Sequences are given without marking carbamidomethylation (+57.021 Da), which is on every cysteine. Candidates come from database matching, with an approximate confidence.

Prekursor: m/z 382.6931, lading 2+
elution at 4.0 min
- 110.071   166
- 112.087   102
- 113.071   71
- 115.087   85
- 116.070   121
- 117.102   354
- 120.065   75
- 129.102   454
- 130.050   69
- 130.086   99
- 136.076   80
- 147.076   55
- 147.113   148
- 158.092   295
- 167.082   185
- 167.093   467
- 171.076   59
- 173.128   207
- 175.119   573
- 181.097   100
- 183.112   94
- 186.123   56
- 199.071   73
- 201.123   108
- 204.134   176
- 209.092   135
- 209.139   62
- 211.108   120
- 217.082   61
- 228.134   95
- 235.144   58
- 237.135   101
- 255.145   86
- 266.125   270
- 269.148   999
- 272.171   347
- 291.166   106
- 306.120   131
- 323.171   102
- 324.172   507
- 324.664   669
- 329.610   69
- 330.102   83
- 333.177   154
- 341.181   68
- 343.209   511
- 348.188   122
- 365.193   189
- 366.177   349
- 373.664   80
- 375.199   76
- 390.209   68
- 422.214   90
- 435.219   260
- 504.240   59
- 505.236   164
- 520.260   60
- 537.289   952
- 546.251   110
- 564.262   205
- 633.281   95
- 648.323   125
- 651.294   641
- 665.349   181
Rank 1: LSESGSGK (very high, 99%)
Modifications: none
Molecular formula: C30H53N9O14
Calculated mass: 763.3712 Da
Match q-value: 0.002
From protein: hexokinase (HK1, A0A3Q1M0F0)
Position in protein: 522-529
Neutral mass: 763.372 Da
Peptide ends: one end was not made by the enzyme
Fragment assignments: y7 (651.294); y1-H2O (129.102); y5 (435.219); a2 (173.128); y6 (564.262); y2 (204.134); y1 (147.113); y4 (348.188); y6-H2O (546.251); b2 (201.123); y3 (291.166); y1-NH3 (130.086); y7-H2O (633.281); b2-H2O (183.112); y2-H2O (186.123)

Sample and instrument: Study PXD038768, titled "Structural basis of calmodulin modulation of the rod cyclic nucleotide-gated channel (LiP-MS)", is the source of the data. Material from Bos taurus was analysed. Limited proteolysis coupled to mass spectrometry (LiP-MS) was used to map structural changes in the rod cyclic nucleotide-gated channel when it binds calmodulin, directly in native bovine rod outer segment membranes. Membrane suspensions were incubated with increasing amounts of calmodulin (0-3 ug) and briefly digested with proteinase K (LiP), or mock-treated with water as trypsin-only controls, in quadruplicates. Recorded for this sample: material: rod outer segment membranes. Proteolytic enzyme: trypsin. Setup: Orbitrap Exploris 480, HCD.